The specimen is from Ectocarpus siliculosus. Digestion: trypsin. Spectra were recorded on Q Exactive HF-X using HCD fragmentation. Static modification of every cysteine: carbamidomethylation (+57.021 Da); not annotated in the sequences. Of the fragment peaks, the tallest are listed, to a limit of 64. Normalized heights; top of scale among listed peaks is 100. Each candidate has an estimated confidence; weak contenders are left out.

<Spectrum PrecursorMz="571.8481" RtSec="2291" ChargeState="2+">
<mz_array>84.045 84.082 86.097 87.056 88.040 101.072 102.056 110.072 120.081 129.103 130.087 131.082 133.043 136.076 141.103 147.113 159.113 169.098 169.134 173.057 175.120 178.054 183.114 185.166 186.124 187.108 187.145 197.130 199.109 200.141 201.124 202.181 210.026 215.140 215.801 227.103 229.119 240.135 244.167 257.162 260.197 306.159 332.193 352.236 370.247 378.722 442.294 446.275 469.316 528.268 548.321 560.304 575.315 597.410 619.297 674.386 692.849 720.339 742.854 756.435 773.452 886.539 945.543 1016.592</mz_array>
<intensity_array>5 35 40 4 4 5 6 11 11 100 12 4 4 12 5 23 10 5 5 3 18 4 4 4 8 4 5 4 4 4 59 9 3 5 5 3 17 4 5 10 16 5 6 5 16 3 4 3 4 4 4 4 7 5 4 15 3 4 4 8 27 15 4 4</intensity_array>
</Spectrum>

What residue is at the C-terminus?
R = arginine.

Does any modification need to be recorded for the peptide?
No, none.

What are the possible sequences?
  AGKIVVELTGR (confidence 99%)

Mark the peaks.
{"immonium E-H2O": 84.045, "immonium K-NH3": 84.082, "immonium L/I": 86.097, "a2": 101.072, "immonium E": 102.056, "y1": 175.120, "b3-NH3": 240.135, "b3": 257.162, "b4-H2O": 352.236, "b4": 370.247, "y7-NH3^2+": 378.722, "y4": 446.275, "b5": 469.316, "y5": 575.315, "y6": 674.386, "y7-NH3": 756.435, "y7": 773.452, "y8": 886.539}